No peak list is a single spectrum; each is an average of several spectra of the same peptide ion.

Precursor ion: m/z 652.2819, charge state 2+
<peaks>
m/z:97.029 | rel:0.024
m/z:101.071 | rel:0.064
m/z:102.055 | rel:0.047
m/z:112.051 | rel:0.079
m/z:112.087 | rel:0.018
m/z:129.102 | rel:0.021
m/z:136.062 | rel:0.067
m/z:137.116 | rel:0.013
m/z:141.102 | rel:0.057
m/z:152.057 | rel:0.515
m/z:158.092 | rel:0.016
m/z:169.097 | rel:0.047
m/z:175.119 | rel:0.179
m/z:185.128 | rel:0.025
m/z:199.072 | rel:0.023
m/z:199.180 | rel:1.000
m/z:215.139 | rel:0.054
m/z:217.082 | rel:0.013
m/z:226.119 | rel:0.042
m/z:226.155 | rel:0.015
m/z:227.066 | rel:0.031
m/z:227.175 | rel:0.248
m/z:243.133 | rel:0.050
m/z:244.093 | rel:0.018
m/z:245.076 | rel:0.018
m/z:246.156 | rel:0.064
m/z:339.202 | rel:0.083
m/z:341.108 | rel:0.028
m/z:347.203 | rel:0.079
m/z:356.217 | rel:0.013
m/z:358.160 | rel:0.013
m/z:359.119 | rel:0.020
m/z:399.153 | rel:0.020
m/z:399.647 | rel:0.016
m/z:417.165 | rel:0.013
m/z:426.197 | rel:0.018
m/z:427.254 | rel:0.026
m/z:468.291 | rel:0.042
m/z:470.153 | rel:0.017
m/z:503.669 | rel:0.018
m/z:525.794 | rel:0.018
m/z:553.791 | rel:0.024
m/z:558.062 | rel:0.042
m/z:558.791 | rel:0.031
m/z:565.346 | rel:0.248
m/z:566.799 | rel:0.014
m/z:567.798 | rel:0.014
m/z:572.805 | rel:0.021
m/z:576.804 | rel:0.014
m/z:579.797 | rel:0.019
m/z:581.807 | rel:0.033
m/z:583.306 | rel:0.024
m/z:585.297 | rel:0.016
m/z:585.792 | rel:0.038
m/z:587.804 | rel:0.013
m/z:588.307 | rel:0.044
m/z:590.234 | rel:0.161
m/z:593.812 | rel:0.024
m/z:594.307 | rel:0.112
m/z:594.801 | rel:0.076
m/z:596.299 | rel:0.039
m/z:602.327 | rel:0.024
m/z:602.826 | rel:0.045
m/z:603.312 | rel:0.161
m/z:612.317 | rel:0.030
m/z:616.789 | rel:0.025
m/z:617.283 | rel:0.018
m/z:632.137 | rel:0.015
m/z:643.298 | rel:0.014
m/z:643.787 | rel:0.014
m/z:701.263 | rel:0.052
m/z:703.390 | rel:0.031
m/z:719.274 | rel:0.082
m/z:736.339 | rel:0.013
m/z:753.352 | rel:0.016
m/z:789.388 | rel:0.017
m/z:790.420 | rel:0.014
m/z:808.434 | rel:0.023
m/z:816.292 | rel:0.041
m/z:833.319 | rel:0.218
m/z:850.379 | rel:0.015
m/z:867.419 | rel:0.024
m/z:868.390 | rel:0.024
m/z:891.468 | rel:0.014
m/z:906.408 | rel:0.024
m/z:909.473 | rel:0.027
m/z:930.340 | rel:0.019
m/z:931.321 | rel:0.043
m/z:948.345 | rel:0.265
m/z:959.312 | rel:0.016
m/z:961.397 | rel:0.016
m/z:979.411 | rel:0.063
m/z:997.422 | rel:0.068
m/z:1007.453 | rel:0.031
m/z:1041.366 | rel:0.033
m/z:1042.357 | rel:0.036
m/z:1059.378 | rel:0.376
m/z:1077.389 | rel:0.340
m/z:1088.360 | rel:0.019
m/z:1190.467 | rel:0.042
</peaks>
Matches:
1. IIEDNEY[Phospho]TAR, probability 50%
2. LIEDNEY[Phospho]TAR, probability 50%
The I/L forms fit the peaks equally well.
Assignments for the first candidate:
E immonium	102.055
R-NH3 immonium	112.087
y1-NH3	158.092
y1	175.119
a2	199.180
internal-IE-CO	215.139
internal-ED-CO	217.082
internal-ED-H2O	227.066
b2	227.175
internal-IE	243.133
internal-NE	244.093
internal-ED	245.076
y2	246.156
internal-EDN-H2O	341.108
y3	347.203
b3	356.217
internal-IED	358.160
internal-EDN	359.119
y6²⁺	417.165
y4	590.234
y5-H2O	701.263
y5	719.274
y6-NH3	816.292
y6	833.319
y7-H2O	930.340
y7-NH3	931.321
y7	948.345
y8-H2O	1059.378
y8	1077.389
y9	1190.467

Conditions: Sample: Mus musculus. Fragmentation = HCD.